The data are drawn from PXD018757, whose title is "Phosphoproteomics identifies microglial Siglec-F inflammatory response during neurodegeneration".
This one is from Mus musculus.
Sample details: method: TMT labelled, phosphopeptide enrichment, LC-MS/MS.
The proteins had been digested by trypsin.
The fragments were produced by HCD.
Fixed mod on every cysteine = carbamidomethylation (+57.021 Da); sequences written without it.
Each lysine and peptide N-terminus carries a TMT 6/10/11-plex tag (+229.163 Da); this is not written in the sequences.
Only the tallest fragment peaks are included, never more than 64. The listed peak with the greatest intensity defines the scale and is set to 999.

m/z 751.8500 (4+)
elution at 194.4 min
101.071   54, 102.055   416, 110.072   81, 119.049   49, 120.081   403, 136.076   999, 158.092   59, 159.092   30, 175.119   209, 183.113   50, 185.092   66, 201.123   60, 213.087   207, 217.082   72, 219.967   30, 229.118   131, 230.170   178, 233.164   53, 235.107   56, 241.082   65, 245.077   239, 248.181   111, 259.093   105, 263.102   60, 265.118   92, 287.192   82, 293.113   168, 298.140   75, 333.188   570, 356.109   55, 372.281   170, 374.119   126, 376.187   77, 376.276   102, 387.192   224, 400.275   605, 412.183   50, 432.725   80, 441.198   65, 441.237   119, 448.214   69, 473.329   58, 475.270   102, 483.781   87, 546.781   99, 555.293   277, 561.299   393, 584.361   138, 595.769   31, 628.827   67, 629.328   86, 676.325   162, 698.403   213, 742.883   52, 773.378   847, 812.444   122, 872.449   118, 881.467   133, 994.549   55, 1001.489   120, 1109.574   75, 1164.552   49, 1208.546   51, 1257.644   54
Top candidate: GLPSNNS(+79.97)LDFLDEEYEVPDLDGTR
Match confidence: 0.99
Elemental formula: C124[13C]4H196N30[15N]O50P
Mass error: +4.0 ppm
Neutral mass: 3003.371 Da
Residues the ladder does not order: P3-S4, S7-E14, G22-T23
Peak assignments: Imm-Y 136.076 | y7 773.378 | b2 400.275 | y3 333.188 | Imm-E 102.055 | Imm-F 120.081 | y5 561.299 | int DE 245.077 | y7^2+ 387.192 | b5 698.403 | y1 175.119 | int PD 213.087 | cleaved tag 230.170 | a2 372.281 | int EY 293.113 | y6 676.325 | b4 584.361 | b7-H3PO4 881.467 | int LD 229.118 | int DEE 374.119 | b6 812.444 | y9 1001.489 | y8 872.449 | int EE 259.093 | int EY-CO 265.118 | b1 287.192 | int LDF 376.187 | b9-H3PO4 1109.574 | int DE-CO 217.082 | y4 448.214 | int PS 185.092 | int EE-H2O 241.082 | int EVPD 441.198 | int DF 263.102 | int LD-CO 201.123 | y1-NH3 158.092 | int DF-CO 235.107 | b8-H3PO4 994.549 | int DEE-H2O 356.109 | y10 1164.552